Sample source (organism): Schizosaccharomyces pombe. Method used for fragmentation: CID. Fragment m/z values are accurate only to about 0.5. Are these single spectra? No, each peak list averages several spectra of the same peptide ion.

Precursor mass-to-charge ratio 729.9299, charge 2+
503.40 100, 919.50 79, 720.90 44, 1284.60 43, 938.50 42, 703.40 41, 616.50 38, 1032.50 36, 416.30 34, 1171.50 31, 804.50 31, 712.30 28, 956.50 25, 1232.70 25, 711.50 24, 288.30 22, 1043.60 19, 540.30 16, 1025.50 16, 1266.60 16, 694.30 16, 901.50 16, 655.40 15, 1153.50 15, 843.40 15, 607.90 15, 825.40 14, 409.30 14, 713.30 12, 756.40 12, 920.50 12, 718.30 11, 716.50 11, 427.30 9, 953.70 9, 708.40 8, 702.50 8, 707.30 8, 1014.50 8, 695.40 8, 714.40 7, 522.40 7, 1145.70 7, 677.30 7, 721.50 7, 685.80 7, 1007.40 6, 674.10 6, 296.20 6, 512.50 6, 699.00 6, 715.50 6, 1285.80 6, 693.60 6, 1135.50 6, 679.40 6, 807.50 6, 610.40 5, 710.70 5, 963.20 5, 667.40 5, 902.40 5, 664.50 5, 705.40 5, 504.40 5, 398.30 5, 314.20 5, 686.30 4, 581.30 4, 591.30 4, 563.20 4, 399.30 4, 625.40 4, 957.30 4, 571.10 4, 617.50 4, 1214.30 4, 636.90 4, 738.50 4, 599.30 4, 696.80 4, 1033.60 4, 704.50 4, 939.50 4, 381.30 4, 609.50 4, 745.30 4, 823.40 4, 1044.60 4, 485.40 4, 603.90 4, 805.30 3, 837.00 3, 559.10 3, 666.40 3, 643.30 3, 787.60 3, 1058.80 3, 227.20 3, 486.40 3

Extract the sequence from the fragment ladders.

With m/z 729.9299 and charge 2+, the precursor has a neutral mass of 1457.845 Da.

y ions: C-terminus first, starting mass water plus a proton (19.018):
y2 288.30: +269.28 = a gap that fits L/I + R (order open)
y3 416.30: +128.00 = K/Q
y4 503.40: +87.10 = S
y5 616.50: +113.10 = L/I
y6 703.40: +86.90 = S
y7 804.50: +101.10 = T
y8 919.50: +115.00 = D
y9 1032.50: +113.00 = L/I
y10 1145.70: +113.20 = L/I
y11 1232.70: +87.00 = S
Step from the final y ion to the whole peptide (MH+): 226.15 = a gap that fits E + P, or L/I + L/I (order open)

Stepping through the b ions from the N-terminus, beginning from a proton (1.007):
b2 227.20: +226.19 = a gap that fits E + P, or L/I + L/I (order open)
b3 314.20: +87.00 = S
b4 427.30: +113.10 = L/I
b5 540.30: +113.00 = L/I
b6 655.40: +115.10 = D
b7 756.40: +101.00 = T
b8 843.40: +87.00 = S
b9 956.50: +113.10 = L/I
b10 1043.60: +87.10 = S
b11 1171.50: +127.90 = K/Q
b12 1284.60: +113.10 = L/I
Interval from the last b ion to the full peptide (MH+ less H2O): 156.24 = R

Together the steps give <226.19>SLLDTSLS(K/Q)LR, with each open stretch written as its mass. L = Leu or Ile.

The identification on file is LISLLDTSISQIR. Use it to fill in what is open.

- LI: calculated 226.168, observed 226.19
Peptide mass: 1457.845 Da (calculated).

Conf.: 99%
Peak labels: 288.30 -> y2 +IR, 416.30 -> y3 +Q, 503.40 -> y4 +S, 616.50 -> y5 +I, 703.40 -> y6 +S, 804.50 -> y7 +T, 919.50 -> y8 +D, 1032.50 -> y9 +L, 1145.70 -> y10 +L, 1232.70 -> y11 +S, 227.20 -> b2 +LI, 314.20 -> b3 +S, 427.30 -> b4 +L, 540.30 -> b5 +L, 655.40 -> b6 +D, 756.40 -> b7 +T, 843.40 -> b8 +S, 956.50 -> b9 +I, 1043.60 -> b10 +S, 1171.50 -> b11 +Q, 1284.60 -> b12 +I, 398.30 -> y3-H2O, 599.30 -> y5-NH3, 901.50 -> y8-H2O, 1014.50 -> y9-H2O, 607.90 -> y11-H2O²⁺, 296.20 -> b3-H2O, 409.30 -> b4-H2O, 522.40 -> b5-H2O, 738.50 -> b7-H2O, 825.40 -> b8-H2O, 938.50 -> b9-H2O, 1025.50 -> b10-H2O, 1153.50 -> b11-H2O, 1266.60 -> b12-H2O, 512.50 -> a5, 720.90 -> precursor-H2O²⁺, 504.40 -> y4 M+1, 617.50 -> y5 M+1, 704.50 -> y6 M+1, 920.50 -> y8 M+1, 939.50 -> b9-H2O M+1, 1033.60 -> y9 M+1, 1044.60 -> b10 M+1